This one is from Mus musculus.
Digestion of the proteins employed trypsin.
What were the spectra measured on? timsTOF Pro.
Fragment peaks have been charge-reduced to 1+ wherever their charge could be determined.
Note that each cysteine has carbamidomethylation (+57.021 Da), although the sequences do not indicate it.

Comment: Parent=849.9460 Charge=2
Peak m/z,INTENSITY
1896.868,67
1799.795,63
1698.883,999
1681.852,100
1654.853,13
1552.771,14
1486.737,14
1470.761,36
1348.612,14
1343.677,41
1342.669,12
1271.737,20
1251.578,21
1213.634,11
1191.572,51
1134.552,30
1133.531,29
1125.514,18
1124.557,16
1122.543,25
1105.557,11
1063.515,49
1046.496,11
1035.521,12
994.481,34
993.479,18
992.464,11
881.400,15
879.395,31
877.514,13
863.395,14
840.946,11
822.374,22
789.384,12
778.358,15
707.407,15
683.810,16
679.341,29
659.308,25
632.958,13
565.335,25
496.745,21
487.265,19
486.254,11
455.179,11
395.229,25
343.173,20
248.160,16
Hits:
- RAN(+0.98)NTTYGLAAGLFTK, probability 85%
- anything else, probability 15%
Molecular formula: C75H119N21O24
Theoretical neutral mass: 1697.8737 Da
Cleavages seen: 11 of 15
Species: Mus musculus
Ion assignments: y2 (248.16); b3 (343.17); y3 (395.23); b9^2 (496.75); y5 (565.34); b6 (659.31); y7 (707.41); b7 (822.37); precursor-H2O^2 (840.95); y9 (877.51); b8 (879.40); a10 (1035.52); b10-NH3 (1046.50); b10 (1063.52); b11 (1134.55); b12 (1191.57); b15 (1552.77); precursor (1698.88)